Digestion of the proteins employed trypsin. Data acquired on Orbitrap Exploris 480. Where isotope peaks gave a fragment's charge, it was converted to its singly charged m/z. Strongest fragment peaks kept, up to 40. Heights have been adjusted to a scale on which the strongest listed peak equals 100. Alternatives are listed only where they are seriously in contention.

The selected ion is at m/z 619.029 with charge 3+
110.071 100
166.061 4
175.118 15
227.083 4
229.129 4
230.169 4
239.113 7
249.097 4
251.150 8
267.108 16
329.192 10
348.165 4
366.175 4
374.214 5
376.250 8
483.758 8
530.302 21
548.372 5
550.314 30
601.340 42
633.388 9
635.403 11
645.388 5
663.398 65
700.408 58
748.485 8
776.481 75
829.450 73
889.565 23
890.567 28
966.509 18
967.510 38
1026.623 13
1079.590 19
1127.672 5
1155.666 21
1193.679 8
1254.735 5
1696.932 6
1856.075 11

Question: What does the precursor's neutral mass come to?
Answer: Computed: 1854.065 Da. Method: (m/z − 1.00728) × 3.

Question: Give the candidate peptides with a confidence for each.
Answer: [+304.2071]-GTSLLLHEVAGVGAAR (0.99)

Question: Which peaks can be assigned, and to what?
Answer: 110.07 [immonium H], 175.12 [y1], 229.13 [y2-NH3], 239.11 [internal HE-CO], 249.10 [internal HE-H2O], 251.15 [internal LH], 267.11 [internal HE], 348.17 [internal HEV-H2O], 366.18 [internal HEV], 374.21 [y4], 483.76 [y10(2+)], 530.30 [y6], 550.31 [b3], 601.34 [y7], 635.40 [a4], 645.39 [b4-H2O], 663.40 [b4], 700.41 [y8], 748.49 [a5], 776.48 [b5], 829.45 [y9], 889.57 [b6], 966.51 [y10], 1026.62 [b7], 1079.59 [y11], 1127.67 [a8], 1155.67 [b8], 1254.74 [b9]

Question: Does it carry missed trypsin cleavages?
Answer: None present.